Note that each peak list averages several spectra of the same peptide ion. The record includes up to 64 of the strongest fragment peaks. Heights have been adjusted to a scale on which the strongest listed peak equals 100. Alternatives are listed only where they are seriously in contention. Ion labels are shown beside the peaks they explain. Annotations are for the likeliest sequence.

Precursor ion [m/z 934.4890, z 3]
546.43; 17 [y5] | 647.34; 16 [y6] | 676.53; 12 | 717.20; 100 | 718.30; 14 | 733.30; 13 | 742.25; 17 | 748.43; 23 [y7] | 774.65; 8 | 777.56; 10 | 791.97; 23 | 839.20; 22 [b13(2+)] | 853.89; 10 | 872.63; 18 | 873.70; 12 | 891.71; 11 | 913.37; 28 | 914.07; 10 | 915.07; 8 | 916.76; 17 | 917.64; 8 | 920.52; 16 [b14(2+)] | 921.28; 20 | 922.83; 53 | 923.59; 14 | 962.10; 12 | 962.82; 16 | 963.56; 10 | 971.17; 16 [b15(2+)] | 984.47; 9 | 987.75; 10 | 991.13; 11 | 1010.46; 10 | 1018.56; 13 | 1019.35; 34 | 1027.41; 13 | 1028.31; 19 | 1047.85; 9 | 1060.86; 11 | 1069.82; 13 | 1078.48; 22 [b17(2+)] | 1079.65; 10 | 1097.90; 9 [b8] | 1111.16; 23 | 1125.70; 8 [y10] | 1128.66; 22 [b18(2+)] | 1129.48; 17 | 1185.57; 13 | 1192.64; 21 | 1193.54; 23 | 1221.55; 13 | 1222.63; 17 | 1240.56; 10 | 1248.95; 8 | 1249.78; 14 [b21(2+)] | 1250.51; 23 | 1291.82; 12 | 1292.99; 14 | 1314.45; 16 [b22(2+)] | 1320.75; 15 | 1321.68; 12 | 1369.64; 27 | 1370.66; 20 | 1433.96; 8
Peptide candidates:
* [+304.2054]-HALGTITVFNGNFYTLTTGANER - fairly confident
Molecular formula: C118[13C]7H193N34[15N]O38 | Calculated mass: 2800.4451 Da | Bond coverage: 9 of 22

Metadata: Species of origin: Arabidopsis thaliana. How were the ions fragmented? By CID. Fragment m/z values are accurate only to about 0.5.